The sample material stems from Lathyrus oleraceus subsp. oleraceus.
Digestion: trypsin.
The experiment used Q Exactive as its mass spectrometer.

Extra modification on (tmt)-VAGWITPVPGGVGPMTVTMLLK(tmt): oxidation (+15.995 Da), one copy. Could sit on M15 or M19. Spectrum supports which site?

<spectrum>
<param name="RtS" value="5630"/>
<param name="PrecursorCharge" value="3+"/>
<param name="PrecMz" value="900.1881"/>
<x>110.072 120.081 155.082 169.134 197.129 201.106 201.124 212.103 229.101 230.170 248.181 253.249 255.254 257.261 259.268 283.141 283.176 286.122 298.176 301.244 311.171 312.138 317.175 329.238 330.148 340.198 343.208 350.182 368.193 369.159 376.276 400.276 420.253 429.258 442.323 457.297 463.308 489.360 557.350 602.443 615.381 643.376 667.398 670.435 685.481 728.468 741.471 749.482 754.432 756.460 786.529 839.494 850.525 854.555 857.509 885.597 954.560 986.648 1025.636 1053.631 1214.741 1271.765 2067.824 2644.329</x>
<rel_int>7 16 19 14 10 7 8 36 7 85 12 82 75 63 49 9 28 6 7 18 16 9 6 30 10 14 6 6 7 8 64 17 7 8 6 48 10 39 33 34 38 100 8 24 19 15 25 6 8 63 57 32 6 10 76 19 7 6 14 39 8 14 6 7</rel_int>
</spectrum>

y4 at 749.482 and y5 at 850.525: consistent with M19, not with M15. So it is M19: (tmt)-VAGWITPVPGGVGPMTVTM(ox)LLK(tmt).

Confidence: 98%
Fragment matches:
* 212.10 = int(PGG)
* 230.17 = whole tag
* 286.12 = int(GPM)
* 298.18 = int(TPV)
* 301.24 = a1
* 311.17 = int(VPGG)
* 312.14 = int(PMT-H2O)
* 329.24 = b1
* 330.15 = int(PMT)
* 368.19 = int(PGGVG)
* 376.28 = y1
* 400.28 = b2
* 457.30 = b3
* 489.36 = y2
* 602.44 = y3
* 615.38 = a4
* 643.38 = b4
* 685.48 = y4-CH4SO
* 728.47 = a5
* 749.48 = y4
* 756.46 = b5
* 786.53 = y5-CH4SO
* 839.49 = b6-H2O
* 850.53 = y5
* 857.51 = b6
* 885.60 = y6-CH4SO
* 954.56 = b7
* 986.65 = y7-CH4SO
* 1025.64 = a8
* 1053.63 = b8
* 1214.74 = y9-CH4SO
* 1271.77 = y10-CH4SO